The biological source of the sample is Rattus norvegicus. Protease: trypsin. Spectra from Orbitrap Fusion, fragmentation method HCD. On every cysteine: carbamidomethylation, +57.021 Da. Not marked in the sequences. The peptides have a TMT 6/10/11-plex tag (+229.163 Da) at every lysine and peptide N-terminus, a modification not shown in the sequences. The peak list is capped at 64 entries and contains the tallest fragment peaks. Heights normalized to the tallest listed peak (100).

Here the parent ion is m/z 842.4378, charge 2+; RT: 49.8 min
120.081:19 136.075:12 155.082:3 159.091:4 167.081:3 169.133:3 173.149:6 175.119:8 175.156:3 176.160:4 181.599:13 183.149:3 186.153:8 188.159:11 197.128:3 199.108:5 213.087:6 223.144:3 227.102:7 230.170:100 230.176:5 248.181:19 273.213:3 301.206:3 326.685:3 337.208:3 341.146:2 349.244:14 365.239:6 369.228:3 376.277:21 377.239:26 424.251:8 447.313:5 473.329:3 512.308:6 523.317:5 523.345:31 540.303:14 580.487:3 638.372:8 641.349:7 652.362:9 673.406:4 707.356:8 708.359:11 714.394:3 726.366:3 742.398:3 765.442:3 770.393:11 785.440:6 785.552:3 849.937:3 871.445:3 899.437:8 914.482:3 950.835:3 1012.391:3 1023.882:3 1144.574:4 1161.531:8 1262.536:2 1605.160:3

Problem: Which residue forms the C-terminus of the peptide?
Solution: Lysine, i.e. K.

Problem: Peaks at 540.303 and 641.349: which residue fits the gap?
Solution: gap=101.046; residue=threonine (T); residue mass=101.048

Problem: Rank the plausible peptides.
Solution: FYTEEFDFK (secure)

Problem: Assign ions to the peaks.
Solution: 376.28 y1; 523.35 y2; 638.37 y3; 785.44 y4; 914.48 y5; 1144.57 y7; 377.24 b1; 540.30 b2; 641.35 b3; 770.39 b4; 899.44 b5; 1161.53 b7; 349.24 a1; 512.31 a2; 742.40 a4; 871.45 a5; 120.08 imm F; 136.08 imm Y; 230.17 intact tag